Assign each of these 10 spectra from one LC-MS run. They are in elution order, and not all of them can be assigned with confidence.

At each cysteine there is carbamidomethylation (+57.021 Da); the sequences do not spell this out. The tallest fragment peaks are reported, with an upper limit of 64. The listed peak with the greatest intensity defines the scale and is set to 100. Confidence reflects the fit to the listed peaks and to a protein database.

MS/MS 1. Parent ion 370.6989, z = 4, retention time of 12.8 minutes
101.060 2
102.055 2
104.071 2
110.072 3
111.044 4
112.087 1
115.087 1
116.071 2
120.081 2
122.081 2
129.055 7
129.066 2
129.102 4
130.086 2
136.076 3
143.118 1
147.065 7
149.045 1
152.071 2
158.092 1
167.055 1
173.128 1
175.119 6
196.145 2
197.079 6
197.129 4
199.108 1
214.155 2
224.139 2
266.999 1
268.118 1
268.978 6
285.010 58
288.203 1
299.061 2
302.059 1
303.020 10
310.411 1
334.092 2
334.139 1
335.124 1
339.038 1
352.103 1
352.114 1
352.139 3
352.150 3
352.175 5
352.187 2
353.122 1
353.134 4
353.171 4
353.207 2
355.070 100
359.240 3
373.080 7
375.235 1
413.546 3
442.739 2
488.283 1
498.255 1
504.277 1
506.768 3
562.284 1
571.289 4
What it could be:
1. QIPEQSRHESIR (0.90)
Peaks accounted for: [(102.055, "imm. E"), (110.072, "imm. H"), (112.087, "imm. R-NH3"), (158.092, "y1-NH3"), (175.119, "y1"), (214.155, "a2"), (224.139, "b2-H2O"), (288.203, "y2"), (310.411, "y10++++"), (375.235, "y3"), (413.546, "y10+++"), (442.739, "y7++"), (498.255, "y8-NH3++"), (504.277, "y4"), (506.768, "y8++"), (562.284, "y9-H2O++"), (571.289, "y9++")]

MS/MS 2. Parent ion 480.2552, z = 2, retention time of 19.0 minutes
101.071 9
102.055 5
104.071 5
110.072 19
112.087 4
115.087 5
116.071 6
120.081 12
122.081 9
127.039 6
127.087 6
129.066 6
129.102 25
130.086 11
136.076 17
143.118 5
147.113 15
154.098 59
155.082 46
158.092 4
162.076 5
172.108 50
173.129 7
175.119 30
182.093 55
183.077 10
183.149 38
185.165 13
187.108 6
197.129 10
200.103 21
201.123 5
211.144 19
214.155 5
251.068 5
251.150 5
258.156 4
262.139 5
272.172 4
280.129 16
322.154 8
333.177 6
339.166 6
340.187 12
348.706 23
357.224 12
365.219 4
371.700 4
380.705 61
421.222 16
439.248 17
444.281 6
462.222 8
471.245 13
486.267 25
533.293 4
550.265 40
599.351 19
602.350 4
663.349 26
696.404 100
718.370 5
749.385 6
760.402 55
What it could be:
1. QAPLEVM(ox)R (0.95)
Peaks accounted for: [(101.071, "a1"), (102.055, "imm. E"), (112.087, "imm. R-NH3"), (158.092, "y1-NH3"), (172.108, "a2"), (175.119, "y1"), (182.093, "b2-H2O"), (183.077, "b2-NH3"), (200.103, "b2"), (258.156, "y2-CH4SO"), (280.129, "b3-NH3"), (322.154, "y2"), (340.187, "PLE internal"), (348.706, "y6-CH4SO++"), (357.224, "y3-CH4SO"), (371.700, "y6-H2O++"), (380.705, "y6++"), (421.222, "y3"), (471.245, "p-H2O++"), (486.267, "y4-CH4SO"), (550.265, "y4"), (599.351, "y5-CH4SO"), (663.349, "y5"), (696.404, "y6-CH4SO"), (760.402, "y6")]

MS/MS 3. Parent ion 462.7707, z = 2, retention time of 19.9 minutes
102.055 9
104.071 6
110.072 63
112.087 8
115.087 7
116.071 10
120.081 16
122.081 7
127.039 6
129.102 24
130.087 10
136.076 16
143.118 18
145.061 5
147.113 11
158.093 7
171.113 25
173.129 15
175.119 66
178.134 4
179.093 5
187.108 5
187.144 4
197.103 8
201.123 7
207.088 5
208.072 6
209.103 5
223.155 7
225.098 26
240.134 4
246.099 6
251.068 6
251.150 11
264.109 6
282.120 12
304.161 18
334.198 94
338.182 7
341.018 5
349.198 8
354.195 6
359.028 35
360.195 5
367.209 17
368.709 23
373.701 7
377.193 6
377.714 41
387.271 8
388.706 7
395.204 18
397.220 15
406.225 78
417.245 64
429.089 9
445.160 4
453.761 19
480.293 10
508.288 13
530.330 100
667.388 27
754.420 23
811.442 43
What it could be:
1. VTGHIEIR (0.70)
2. other (0.30)
Peaks accounted for: [(102.055, "imm. E"), (110.072, "imm. H"), (112.087, "imm. R-NH3"), (158.093, "y1-NH3"), (173.129, "a2"), (175.119, "y1"), (201.123, "b2"), (223.155, "HI-CO internal"), (240.134, "b3-H2O"), (251.150, "HI internal"), (334.198, "y5++"), (354.195, "y6-NH3++"), (367.209, "a4"), (377.193, "b4-H2O"), (395.204, "b4"), (417.245, "y3"), (453.761, "p-H2O++"), (480.293, "a5"), (508.288, "b5"), (530.330, "y4"), (667.388, "y5")]

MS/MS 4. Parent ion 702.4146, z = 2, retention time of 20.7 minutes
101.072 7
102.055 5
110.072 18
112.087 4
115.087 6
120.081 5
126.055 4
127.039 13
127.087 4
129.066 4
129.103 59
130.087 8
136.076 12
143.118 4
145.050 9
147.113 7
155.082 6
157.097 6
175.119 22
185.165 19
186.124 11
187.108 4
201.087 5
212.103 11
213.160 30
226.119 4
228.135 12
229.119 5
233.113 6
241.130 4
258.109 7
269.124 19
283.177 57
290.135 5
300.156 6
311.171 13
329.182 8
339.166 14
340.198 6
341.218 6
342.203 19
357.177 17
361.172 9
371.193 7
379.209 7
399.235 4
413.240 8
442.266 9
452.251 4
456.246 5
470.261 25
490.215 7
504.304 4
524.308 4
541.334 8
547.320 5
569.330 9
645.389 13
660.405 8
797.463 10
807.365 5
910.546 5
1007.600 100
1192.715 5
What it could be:
1. GGPGKPLHLTATVR (0.99)
Peaks accounted for: [(110.072, "imm. H"), (112.087, "imm. R-NH3"), (175.119, "y1"), (212.103, "b3"), (241.130, "a4"), (269.124, "b4"), (283.177, "PGK internal"), (340.198, "GPGK internal"), (379.209, "b5-H2O"), (399.235, "y7++"), (504.304, "y9++"), (547.320, "y5"), (645.389, "y12++"), (660.405, "y6"), (797.463, "y7"), (910.546, "y8"), (1007.600, "y9"), (1192.715, "y11")]

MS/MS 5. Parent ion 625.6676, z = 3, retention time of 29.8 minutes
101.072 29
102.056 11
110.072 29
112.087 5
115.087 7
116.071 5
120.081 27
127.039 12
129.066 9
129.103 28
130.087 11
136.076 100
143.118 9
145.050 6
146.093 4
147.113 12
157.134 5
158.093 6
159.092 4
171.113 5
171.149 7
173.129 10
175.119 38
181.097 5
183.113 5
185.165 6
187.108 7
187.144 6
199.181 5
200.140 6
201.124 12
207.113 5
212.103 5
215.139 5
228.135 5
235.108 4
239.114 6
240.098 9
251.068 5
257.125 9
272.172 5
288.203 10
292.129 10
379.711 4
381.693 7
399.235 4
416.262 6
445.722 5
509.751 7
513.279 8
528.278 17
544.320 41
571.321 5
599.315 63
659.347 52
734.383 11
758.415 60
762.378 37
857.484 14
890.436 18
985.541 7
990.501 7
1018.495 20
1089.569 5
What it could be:
1. RELEAYQQVVDQQLR (0.99)
Peaks accounted for: [(101.072, "imm. Q"), (102.056, "imm. E"), (112.087, "imm. R-NH3"), (136.076, "imm. Y"), (158.093, "y1-NH3"), (175.119, "y1"), (200.140, "QV-CO internal"), (207.113, "AY-CO internal"), (228.135, "QV internal"), (235.108, "AY internal"), (257.125, "QQ internal"), (288.203, "y2"), (292.129, "YQ internal"), (379.711, "y6++"), (381.693, "b6++"), (399.235, "b3"), (416.262, "y3"), (445.722, "b7++"), (509.751, "b8++"), (528.278, "b4"), (544.320, "y4"), (571.321, "a5"), (599.315, "b5"), (659.347, "y5"), (734.383, "a6"), (758.415, "y6"), (762.378, "b6"), (857.484, "y7"), (890.436, "b7"), (985.541, "y8"), (990.501, "a8"), (1018.495, "b8")]

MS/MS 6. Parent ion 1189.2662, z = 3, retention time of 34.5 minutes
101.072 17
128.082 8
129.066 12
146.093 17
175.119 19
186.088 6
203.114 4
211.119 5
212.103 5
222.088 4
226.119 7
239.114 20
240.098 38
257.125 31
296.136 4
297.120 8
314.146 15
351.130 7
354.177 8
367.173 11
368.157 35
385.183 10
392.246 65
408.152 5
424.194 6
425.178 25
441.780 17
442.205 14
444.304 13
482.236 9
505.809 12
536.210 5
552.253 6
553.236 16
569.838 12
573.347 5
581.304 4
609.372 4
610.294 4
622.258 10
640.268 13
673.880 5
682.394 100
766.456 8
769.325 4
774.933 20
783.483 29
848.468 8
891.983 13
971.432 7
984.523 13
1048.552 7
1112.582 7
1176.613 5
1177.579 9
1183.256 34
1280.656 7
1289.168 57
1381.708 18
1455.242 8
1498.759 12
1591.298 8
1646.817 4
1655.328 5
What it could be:
1. QQQGQSFGQPQQQQGQSFGQPQQQVPIEIRR (0.99)
Peaks accounted for: [(101.072, "a1"), (175.119, "y1"), (186.088, "QG internal"), (226.119, "QP internal"), (239.114, "b2-H2O"), (240.098, "b2-NH3"), (257.125, "b2"), (314.146, "QQG internal"), (354.177, "QPQ internal"), (367.173, "b3-H2O"), (368.157, "b3-NH3"), (385.183, "b3"), (392.246, "y6++"), (424.194, "b4-H2O"), (425.178, "b4-NH3"), (441.780, "y7++"), (442.205, "b4"), (444.304, "y3"), (482.236, "QPQQ internal"), (505.809, "y8++"), (552.253, "b5-H2O"), (553.236, "b5-NH3"), (569.838, "y9++"), (573.347, "y4"), (581.304, "PQQQV internal"), (609.372, "PIEIR internal"), (610.294, "PQQQQ internal"), (640.268, "b6-NH3"), (673.880, "y11-NH3++"), (682.394, "y11++"), (766.456, "y6-NH3"), (774.933, "y13++"), (783.483, "y6"), (848.468, "y14++"), (891.983, "y15++"), (971.432, "b9-H2O"), (984.523, "y17++"), (1048.552, "y18++"), (1112.582, "y19++"), (1176.613, "y20++"), (1183.256, "p-H2O+++"), (1280.656, "y22-NH3++"), (1289.168, "y22++"), (1381.708, "y24++"), (1455.242, "y25++"), (1498.759, "y26++"), (1591.298, "y28++"), (1646.817, "y29-NH3++"), (1655.328, "y29++")]

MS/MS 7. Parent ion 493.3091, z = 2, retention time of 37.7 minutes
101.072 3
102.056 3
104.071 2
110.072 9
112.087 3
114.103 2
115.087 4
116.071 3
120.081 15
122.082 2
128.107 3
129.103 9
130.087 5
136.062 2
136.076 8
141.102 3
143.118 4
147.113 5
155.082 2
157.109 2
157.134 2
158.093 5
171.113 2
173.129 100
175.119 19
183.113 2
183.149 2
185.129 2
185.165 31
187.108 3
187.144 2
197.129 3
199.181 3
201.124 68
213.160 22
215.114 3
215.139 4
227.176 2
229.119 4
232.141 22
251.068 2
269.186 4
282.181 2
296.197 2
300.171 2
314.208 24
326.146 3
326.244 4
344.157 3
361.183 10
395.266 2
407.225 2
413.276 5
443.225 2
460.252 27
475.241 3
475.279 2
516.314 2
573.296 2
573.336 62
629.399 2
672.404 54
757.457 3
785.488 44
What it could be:
1. SLIVIDGLR (0.85)
2. other (0.15)
Peaks accounted for: [(112.087, "imm. R-NH3"), (143.118, "GL-CO internal"), (157.109, "y1-H2O"), (158.093, "y1-NH3"), (171.113, "GL internal"), (173.129, "a2"), (175.119, "y1"), (183.113, "b2-H2O"), (185.165, "IV-CO internal"), (199.181, "LI-CO internal"), (201.124, "b2"), (213.160, "IV internal"), (227.176, "LI internal"), (229.119, "ID internal"), (296.197, "b3-H2O"), (314.208, "b3"), (326.244, "LIV internal"), (395.266, "b4-H2O"), (413.276, "b4"), (443.225, "y4-NH3"), (460.252, "y4"), (573.336, "y5"), (672.404, "y6"), (785.488, "y7")]

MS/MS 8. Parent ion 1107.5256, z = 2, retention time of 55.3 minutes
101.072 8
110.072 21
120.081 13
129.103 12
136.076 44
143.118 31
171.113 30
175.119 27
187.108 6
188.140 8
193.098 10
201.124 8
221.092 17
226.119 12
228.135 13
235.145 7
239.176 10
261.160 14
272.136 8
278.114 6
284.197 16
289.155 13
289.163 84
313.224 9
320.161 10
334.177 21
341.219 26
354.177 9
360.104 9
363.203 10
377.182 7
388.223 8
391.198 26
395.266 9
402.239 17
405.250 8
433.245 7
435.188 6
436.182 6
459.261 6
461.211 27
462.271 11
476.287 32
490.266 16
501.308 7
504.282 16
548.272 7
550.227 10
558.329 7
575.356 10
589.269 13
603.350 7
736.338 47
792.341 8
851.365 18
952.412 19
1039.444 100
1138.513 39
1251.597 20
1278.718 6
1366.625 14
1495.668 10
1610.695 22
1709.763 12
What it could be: unknown

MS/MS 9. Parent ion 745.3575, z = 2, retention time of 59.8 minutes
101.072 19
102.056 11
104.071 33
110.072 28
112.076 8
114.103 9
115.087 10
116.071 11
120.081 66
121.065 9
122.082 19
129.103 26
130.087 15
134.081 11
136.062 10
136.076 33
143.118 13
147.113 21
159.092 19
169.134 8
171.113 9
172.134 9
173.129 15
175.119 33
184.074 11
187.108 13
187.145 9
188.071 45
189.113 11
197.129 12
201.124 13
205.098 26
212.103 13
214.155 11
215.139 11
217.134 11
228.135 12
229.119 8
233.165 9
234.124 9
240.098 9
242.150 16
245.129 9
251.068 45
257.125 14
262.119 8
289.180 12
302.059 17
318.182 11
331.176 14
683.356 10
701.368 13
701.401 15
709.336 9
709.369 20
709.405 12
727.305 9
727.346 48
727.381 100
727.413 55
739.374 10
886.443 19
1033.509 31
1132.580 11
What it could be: no peptide assigned
Some peaks fit a peptide that may have been co-isolated: GGPFVFFGFTTSAR, 2+, precursor 745.88. Ions: y1 175.119, b3 212.103, y7 739.374, y8 886.443, y9 1033.509, y10 1132.580

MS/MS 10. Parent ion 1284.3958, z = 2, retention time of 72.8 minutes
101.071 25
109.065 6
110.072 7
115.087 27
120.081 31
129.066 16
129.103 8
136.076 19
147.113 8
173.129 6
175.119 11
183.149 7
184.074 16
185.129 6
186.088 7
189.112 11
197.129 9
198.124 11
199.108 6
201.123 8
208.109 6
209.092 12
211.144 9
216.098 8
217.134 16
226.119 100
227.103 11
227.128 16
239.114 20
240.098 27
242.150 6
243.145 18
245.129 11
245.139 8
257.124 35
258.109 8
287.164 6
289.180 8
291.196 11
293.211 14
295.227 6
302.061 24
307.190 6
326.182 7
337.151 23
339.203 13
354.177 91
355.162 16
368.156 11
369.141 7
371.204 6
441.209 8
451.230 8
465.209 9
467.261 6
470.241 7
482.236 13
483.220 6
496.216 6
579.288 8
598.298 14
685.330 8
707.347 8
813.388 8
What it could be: no peptide assigned

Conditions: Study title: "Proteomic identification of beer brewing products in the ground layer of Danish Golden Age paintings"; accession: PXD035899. Palaeoproteomic analysis of the ground layer of canvas paintings from the Danish Golden Age, to identify the protein-based materials used. Samples from ten paintings were digested and measured by LC-MS/MS alongside laboratory blanks, and the data were also processed with a metabolomics workflow. Sample details: material: painting ground layer (canvas). Digestion protease: trypsin. MS/MS on Q Exactive HF, fragmentation by HCD.